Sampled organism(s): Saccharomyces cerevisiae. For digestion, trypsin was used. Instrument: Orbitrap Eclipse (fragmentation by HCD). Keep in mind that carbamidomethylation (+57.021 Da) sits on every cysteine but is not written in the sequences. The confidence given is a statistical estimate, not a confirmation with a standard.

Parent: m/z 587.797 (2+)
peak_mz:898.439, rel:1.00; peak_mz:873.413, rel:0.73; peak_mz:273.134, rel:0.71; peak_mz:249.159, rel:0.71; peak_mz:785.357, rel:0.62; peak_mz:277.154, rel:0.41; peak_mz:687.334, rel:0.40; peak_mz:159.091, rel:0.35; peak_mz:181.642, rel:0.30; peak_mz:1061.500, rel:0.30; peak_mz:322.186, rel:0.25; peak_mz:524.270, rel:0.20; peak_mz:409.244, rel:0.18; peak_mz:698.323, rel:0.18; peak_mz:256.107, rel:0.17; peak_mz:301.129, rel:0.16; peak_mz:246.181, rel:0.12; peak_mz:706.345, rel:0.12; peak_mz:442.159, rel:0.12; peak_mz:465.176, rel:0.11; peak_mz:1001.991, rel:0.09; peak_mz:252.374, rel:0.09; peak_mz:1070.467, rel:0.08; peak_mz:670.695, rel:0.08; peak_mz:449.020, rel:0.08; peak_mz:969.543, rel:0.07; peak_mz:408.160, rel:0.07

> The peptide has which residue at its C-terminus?
Arginine (R)

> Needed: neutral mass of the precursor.
1173.579 Da. Working: subtract the proton mass 1.00728 from the m/z, then multiply by 2.

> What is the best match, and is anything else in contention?
IYLSFNDFR (99%)

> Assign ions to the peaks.
322.186 is y2 | 698.323 is y5 | 785.357 is y6 | 898.439 is y7 | 1061.500 is y8 | 277.154 is b2 | 249.159 is a2

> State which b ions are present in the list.
b2.